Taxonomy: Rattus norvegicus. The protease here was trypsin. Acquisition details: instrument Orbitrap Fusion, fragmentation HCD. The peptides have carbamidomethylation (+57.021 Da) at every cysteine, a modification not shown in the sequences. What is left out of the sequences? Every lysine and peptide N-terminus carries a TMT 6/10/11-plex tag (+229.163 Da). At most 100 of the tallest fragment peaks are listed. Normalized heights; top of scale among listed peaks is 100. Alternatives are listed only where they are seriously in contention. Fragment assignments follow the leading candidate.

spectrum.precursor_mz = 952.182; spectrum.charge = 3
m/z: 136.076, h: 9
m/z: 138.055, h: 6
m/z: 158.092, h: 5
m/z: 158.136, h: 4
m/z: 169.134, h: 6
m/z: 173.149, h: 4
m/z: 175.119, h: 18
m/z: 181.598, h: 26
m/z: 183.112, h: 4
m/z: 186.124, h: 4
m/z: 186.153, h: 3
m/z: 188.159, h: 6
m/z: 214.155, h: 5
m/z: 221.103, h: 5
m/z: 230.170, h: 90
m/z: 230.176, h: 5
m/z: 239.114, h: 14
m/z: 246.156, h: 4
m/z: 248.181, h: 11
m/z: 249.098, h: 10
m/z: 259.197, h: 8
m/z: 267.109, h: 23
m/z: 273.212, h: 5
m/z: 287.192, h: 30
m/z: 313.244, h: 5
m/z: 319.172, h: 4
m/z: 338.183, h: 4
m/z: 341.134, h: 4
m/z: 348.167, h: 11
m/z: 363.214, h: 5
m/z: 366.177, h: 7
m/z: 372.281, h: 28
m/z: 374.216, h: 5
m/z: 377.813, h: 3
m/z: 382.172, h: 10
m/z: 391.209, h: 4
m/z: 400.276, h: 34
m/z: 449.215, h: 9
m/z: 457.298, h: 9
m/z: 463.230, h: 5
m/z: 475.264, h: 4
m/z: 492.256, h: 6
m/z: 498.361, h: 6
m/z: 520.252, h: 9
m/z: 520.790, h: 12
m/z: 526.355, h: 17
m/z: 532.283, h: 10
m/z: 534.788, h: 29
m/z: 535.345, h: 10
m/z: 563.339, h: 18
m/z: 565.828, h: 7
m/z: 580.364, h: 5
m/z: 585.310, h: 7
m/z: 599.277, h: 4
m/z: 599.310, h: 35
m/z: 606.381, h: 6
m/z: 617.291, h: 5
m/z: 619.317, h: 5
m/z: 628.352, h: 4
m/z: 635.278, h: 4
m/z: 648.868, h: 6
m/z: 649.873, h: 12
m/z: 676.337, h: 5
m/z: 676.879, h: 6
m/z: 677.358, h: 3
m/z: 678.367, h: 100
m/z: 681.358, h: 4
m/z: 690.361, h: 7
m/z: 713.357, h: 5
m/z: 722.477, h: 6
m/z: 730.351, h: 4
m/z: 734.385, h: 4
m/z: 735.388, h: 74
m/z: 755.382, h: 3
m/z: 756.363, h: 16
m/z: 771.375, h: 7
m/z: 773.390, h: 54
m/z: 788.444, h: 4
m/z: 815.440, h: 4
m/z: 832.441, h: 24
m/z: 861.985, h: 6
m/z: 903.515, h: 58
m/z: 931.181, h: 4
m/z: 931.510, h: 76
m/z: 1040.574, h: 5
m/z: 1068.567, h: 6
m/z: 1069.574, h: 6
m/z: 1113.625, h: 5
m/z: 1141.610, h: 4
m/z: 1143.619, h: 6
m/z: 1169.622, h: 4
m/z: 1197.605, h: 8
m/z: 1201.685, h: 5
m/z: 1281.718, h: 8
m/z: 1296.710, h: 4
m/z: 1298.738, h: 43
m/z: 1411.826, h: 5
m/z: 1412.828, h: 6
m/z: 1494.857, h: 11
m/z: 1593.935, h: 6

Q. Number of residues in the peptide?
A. Peptide length = 23 residues.

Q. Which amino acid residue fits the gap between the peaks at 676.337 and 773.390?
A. The gap amounts to 97.053; the matching residue is proline (P) at residue mass 97.053.

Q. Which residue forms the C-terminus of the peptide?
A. It is arginine (R).

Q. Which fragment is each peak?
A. 678.367 is b4, 230.170 is cleaved tag, 931.510 is b7, 735.388 is b5, 903.515 is a7, 773.390 is y8, 1298.738 is y11, 599.310 is b9++, 400.276 is b2, 287.192 is b1, 534.788 is b8++, 372.281 is a2, 832.441 is b6, 267.109 is internal HE, 175.119 is y1, 563.339 is b3, 526.355 is internal PAK, 756.363 is y8-NH3, 239.114 is internal HE-CO, 649.873 is y11++, 1494.857 is y13-CH4SO, 348.167 is internal VHE-H2O, 535.345 is a3, 249.098 is internal HE-H2O, 532.283 is y5, 136.076 is imm Y, 1197.605 is b9, 1281.718 is y11-NH3, 259.197 is a1, 366.177 is internal VHE, 565.828 is y9++, 1412.828 is y12 isotope, 1069.574 is b8 isotope, 1068.567 is b8, 1593.935 is y14-CH4SO, 619.317 is y6, 676.337 is y7, 158.092 is y1-NH3, 1113.625 is y9-NH3, 374.216 is y3, 1040.574 is a8, 463.230 is internal PVHE, 1201.685 is y10, 1411.826 is y12, 713.357 is b11-H2O++, 391.209 is internal GPVH, 475.264 is y4, 246.156 is y2, 1169.622 is a9, 755.382 is y8-H2O

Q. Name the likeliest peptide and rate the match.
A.
1. GLYDGPVHEVM[Oxidation]LPAKPGSGTQAR	99%

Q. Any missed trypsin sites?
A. Missed cleavages: none.

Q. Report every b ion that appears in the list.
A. b1, b2, b3, b4, b5, b6, b7, b8 and b9.

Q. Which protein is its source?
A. Dihydropyrimidinase-related protein 4 (Dpysl4, Q62951), residues 489 to 511.

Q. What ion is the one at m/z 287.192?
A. m/z 287.192, ion b1, the first residue (G), charge 1+.